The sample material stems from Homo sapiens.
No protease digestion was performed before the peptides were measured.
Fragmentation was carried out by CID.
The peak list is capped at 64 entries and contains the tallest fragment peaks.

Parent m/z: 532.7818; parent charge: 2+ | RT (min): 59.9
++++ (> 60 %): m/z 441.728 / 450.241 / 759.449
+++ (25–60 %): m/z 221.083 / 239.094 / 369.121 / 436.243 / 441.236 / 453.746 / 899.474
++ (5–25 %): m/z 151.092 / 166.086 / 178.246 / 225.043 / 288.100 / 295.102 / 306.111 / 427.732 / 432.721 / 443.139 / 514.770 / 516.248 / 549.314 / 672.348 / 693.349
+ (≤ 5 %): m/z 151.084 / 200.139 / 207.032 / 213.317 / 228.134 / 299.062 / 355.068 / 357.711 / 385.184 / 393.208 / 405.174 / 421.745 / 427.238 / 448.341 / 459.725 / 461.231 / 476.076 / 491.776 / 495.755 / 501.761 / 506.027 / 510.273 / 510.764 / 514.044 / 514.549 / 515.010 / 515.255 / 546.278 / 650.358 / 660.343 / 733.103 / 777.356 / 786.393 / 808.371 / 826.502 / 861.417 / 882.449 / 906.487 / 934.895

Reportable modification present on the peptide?
Yes. Modification list: oxidation on M3.

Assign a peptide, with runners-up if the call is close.
GTM[+15.9949]PLRNIF, firm, 99%

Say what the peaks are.
y1+ at 166.086, y3+ at 393.208, y4+ at 549.314, y6+ at 759.449, y7+ at 906.487, y7++ at 453.746, b3+ at 306.111, b5+ at 516.248, b6+ at 672.348, b7+ at 786.393, b8+ at 899.474, b8++ at 450.241, y7-CH4SO++ at 421.745, y8-NH3++ at 495.755, b3-H2O+ at 288.100, b7-NH3++ at 385.184, b8-NH3+ at 882.449, b8-H2O++ at 441.236, b8-NH3++ at 441.728, int(NI-CO) at 200.139, int(NI) at 228.134